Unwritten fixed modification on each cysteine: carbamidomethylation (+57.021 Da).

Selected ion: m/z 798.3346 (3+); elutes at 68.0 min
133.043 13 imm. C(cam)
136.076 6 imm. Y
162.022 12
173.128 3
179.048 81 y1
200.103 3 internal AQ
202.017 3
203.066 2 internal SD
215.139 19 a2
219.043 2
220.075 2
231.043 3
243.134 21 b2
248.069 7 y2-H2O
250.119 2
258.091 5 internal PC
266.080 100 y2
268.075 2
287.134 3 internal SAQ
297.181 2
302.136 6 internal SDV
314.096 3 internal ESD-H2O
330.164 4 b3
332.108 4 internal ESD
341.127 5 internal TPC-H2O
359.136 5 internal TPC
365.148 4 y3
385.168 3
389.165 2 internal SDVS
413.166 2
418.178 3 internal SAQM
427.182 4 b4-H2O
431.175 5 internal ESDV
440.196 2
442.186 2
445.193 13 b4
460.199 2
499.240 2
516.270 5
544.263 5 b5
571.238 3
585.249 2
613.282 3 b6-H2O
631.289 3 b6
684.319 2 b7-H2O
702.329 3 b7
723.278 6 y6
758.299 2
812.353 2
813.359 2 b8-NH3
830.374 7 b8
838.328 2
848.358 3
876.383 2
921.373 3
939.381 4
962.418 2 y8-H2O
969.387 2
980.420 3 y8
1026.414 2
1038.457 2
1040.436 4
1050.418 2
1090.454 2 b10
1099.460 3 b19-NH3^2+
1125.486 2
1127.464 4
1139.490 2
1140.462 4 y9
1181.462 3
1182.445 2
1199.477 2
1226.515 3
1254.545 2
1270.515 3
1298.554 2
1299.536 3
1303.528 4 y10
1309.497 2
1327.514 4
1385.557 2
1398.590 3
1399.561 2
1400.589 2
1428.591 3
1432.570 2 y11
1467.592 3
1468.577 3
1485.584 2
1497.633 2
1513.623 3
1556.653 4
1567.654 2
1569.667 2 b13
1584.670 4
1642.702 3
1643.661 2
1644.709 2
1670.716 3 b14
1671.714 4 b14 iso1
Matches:
- LESDVSAQMEYCRTPCTVSC (0.99)
Monoisotopic mass: 2391.9804 Da; Share of listed intensity explained: 70%; Source protein: Fibrinogen beta chain (FGB, P02675); Protein positions: 212-231; Protein's organism: Homo sapiens; Precursor neutral mass: 2391.982 Da

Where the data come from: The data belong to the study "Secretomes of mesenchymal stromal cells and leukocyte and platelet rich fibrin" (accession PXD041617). Origin (species): Homo sapiens. Conditions of this sample: material: L-PRF conditioned medium; extract: conditioned medium, 3 kDa ultrafiltration. Digestion protease: trypsin. These are HCD spectra acquired on LTQ Orbitrap Elite.